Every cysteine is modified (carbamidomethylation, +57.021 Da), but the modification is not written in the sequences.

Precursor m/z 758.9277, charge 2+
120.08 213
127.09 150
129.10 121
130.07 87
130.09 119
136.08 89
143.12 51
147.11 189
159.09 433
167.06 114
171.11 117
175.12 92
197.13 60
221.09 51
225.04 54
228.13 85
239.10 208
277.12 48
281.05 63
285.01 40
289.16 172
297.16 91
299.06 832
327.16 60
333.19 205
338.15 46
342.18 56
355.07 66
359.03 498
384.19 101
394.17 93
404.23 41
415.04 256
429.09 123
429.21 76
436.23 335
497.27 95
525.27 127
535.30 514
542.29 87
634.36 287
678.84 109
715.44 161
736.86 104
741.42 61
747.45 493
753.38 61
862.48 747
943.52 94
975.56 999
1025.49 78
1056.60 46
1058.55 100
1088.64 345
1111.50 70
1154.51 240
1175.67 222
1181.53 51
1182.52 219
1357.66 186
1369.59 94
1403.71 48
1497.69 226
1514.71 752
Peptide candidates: unassigned

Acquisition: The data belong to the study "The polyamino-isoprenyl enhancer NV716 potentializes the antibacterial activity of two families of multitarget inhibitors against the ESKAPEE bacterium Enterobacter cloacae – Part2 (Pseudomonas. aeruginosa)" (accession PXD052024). Material from Pseudomonas aeruginosa BWHPSA046 was analysed. Sample details: strain: PAO1; material: total cell lysate; extract: streptavidin enrichment of desthiobiotin-clicked proteins. Protease: trypsin. The spectra were recorded on Q Exactive Plus. These are deconvoluted peaks, so an ion of higher charge, the precursor included, can appear at its 1+ m/z.